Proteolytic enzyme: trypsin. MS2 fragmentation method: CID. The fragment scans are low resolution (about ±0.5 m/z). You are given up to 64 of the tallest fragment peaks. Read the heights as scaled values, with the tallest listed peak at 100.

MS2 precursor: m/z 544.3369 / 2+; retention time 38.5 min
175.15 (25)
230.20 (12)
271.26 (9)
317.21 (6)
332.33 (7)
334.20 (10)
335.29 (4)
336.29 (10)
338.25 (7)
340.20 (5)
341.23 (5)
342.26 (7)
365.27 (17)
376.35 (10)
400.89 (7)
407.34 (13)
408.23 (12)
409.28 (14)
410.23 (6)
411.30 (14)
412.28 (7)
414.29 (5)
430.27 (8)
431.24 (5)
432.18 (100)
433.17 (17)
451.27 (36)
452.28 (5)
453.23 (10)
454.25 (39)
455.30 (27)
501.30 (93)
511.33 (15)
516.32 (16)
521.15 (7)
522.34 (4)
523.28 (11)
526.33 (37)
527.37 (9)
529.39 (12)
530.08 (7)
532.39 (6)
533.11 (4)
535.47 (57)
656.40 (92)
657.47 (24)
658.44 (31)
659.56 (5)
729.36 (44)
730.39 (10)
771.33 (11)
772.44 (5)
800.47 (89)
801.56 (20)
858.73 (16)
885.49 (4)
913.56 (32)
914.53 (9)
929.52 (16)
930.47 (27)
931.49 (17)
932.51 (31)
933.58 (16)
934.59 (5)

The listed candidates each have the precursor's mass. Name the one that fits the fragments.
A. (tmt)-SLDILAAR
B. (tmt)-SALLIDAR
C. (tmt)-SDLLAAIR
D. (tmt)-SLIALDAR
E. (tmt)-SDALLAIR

Chosen: C ((tmt)-SDLLAAIR).

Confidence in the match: almost certain
Assigned peaks:
y1+	175.15
y2-NH3+	271.26
b1+	317.21
y3-H2O+	341.23
y3-NH3+	342.26
b2-H2O+	414.29
y4+	430.27
b2+	432.18
b2+ 13C	433.17
y5-NH3+	526.33
precursor-H2O++	535.47
y6+	656.40
y6+ 13C	657.47
b4+	658.44
b4+ 13C	659.56
b5+	729.36
b5+ 13C	730.39
y7+	771.33
b6+	800.47
b6+ 13C	801.56
a7+	885.49
b7+	913.56
b7+ 13C	914.53